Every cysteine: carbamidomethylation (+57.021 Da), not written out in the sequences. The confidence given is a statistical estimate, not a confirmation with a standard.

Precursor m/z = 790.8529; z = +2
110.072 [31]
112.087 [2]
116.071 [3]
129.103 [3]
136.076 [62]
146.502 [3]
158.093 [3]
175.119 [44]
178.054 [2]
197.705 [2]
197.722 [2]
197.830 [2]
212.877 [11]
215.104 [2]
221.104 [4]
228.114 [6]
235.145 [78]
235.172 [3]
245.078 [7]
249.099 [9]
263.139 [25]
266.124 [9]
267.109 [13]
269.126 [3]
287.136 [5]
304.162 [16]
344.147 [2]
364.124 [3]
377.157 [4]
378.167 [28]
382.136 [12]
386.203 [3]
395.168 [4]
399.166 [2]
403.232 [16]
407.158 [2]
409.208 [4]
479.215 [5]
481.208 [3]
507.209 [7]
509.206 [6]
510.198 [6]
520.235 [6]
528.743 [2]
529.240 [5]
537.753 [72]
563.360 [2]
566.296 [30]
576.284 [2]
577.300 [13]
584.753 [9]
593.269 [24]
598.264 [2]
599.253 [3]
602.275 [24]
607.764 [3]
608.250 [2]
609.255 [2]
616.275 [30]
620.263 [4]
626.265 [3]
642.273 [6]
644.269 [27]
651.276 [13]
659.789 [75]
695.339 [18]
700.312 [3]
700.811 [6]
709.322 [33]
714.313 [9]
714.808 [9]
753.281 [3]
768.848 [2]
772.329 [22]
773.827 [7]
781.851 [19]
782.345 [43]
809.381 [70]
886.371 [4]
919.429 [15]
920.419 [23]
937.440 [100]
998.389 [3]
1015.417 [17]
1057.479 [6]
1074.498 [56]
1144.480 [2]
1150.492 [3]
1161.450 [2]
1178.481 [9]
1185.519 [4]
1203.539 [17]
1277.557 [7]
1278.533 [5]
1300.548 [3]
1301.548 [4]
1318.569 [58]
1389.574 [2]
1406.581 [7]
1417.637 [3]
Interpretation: YVDEHQNEYVER
Certainty: very strong
Precursor mass error: +0.6 ppm; Intensity explained: 89%; Protein match: Cytosolic non-specific dipeptidase isoform X1 (cndp2, A0AC58HXJ6); Protein positions: 10-21; Observed mass: 1579.691 Da; Stretches of unproven order: none
Identified fragments: 937.440 -> y7, 235.145 -> a2, 659.789 -> y10++, 537.753 -> y8++, 809.381 -> y6, 136.076 -> imm(Y), 1318.569 -> y10, 1074.498 -> y8, 175.119 -> y1, 782.345 -> prec-NH3++, 709.322 -> y11++, 110.072 -> imm(H), 566.296 -> y4, 616.275 -> a5, 378.167 -> b3, 644.269 -> b5, 263.139 -> b2, 593.269 -> y9-H2O++, 602.275 -> y9++, 920.419 -> y7-NH3, 772.329 -> b6, 781.851 -> prec-H2O++, 695.339 -> y5, 1203.539 -> y9, 1015.417 -> b8, 304.162 -> y2, 403.232 -> y3, 919.429 -> y7-H2O, 267.109 -> internal EH, 651.276 -> y10-NH3++, 382.136 -> internal DEH, 266.124 -> internal HQ, 249.099 -> internal EH-H2O, 1178.481 -> b9, 1406.581 -> b11, 507.209 -> b4, 1277.557 -> b10, 245.078 -> internal DE, 700.811 -> y11-NH3++, 510.198 -> internal DEHQ, 1057.479 -> y8-NH3, 529.240 -> y8-NH3++, 479.215 -> a4, 287.136 -> y2-NH3, 886.371 -> b7, 1301.548 -> y10-NH3, 395.168 -> internal EHQ, 377.157 -> internal EHQ-H2O, 364.124 -> internal DEH-H2O, 700.312 -> y11-H2O++, 1417.637 -> y11, 481.208 -> internal VDEH, 998.389 -> b8-NH3, 1300.548 -> y10-H2O, 158.093 -> y1-NH3, 386.203 -> y3-NH3, 1161.450 -> b9-NH3, 1389.574 -> b11-NH3, 112.087 -> imm(R-NH3), 528.743 -> y8-H2O++, 215.104 -> internal VD, 407.158 -> internal NEY, 344.147 -> internal VDE

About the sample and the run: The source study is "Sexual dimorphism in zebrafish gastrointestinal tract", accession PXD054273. Species sampled: Danio rerio. Experimental condition: material: gastrointestinal tract. The digesting enzyme was trypsin. The fragmentation method was HCD, and the measurements were made on Q Exactive HF.